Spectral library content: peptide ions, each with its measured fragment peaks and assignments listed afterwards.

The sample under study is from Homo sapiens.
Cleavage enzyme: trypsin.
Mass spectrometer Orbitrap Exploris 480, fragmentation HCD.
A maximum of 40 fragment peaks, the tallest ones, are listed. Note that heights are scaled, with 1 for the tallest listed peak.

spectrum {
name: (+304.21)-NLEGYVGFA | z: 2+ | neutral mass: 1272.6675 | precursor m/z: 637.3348
#m/z	Abundance	label
110.071	0.08
120.081	1.00	F immonium
121.036	0.04
136.076	0.46	Y immonium
159.092	0.05
166.087	0.04
177.103	0.28	int(GF-CO)
193.098	0.04
205.098	0.10	int(GF)
226.661	0.04
226.669	0.07
230.170	0.08
233.181	0.04
237.123	0.11	y2+
237.156	0.04
305.215	0.14	intact tag
323.225	0.08
344.261	0.04
373.112	0.04
376.253	0.07
390.303	0.06
404.282	0.04
418.299	0.08
418.966	0.04
419.257	0.15	b1+
451.321	0.08
454.211	0.04
461.306	0.04
531.382	0.06
532.342	0.13	b2+
581.362	0.06
617.253	0.04
646.408	0.05
661.382	0.16	b3+
718.405	0.39	b4+
853.473	0.18	a5+
881.467	0.18	b5+
889.353	0.04
980.533	0.04	b6+
1133.148	0.04
}
Reliability: very strong

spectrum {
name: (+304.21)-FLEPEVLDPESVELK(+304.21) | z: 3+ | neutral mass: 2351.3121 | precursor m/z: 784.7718
#m/z	Abundance	label
120.081	0.04	F immonium
136.076	0.06
159.113	0.05	int(SV-CO)
185.093	0.07
187.108	0.03	int(SV)
199.108	0.20	int(EP-CO)
226.663	0.07
227.103	0.49	int(EP)
229.119	0.04	int(EV)
230.171	0.11
296.124	0.27	int(PES-H2O)
298.140	0.03
305.215	0.11	intact tag
314.135	0.15	int(PES)
326.172	0.06	int(PEV)
342.130	0.04	int(DPE)
395.193	0.04
411.152	0.06
450.318	0.03
451.321	0.47	y1+
452.283	0.25	b1+
554.284	0.05	int(PEVLD)
564.403	0.32	y2+
565.367	0.23	b2+
666.414	0.05	a3+
675.436	0.06	y3-H2O+
693.406	0.06
693.448	0.27	y3+
694.409	1.00	b3+
732.420	0.04
792.516	0.10	y4+
879.546	0.08	y5+
892.509	0.06	a5+
920.504	0.45	b5+
1019.571	0.09	b6+
1105.644	0.07	y7+
1247.684	0.11	b8+
2165.296	0.04
2386.515	0.04
2387.271	0.05
}
Reliability: very strong